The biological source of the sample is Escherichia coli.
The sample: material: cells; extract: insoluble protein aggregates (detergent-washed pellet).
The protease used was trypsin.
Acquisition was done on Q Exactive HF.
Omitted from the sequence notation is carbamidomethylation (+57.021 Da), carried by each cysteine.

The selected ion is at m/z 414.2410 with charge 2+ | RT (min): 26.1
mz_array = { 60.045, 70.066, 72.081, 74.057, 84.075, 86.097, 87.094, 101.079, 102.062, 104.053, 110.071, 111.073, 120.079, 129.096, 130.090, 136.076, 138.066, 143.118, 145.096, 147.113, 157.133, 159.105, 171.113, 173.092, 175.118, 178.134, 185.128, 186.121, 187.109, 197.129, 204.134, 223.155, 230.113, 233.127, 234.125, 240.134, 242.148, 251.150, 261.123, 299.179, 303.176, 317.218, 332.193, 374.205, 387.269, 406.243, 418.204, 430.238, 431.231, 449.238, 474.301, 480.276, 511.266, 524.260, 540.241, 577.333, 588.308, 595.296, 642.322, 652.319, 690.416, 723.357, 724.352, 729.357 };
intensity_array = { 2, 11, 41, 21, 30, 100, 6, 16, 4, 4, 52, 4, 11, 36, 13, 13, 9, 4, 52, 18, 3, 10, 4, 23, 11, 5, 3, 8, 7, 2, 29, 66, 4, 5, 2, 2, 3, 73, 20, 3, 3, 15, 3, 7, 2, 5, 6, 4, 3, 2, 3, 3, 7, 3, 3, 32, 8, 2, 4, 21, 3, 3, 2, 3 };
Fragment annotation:
147.113  y1 +K
204.134  y2 +G
317.218  y3 +I
480.276  y4 +Y
577.333  y5 +P
690.416  y6 +L
251.150  b2 +HL
511.266  b4 +PY
187.109  y2-NH3
223.155  a2
143.118  internal IG-CO
171.113  internal IG
233.127  internal PY-CO
261.123  internal PY
374.205  internal LPY
431.231  internal PYIG
70.066  immonium P
86.097  immonium L/I
110.071  immonium H
136.076  immonium Y
111.073  immonium H iso1
Best hit: HLPYIGK (prob. 0.99)
Formula: C40H62N10O9 | Calculated mass: 826.4701 Da | Error: -3.2 ppm | Matched intensity: 54% | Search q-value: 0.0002 | Order taken from the database: none
Apparently also in the isolation window: TAGAYWR/2 at m/z 412.71, with b2 173.092, y1 175.118, b3 230.113, y3 524.260, y4 595.296, y5 652.319, y6 723.357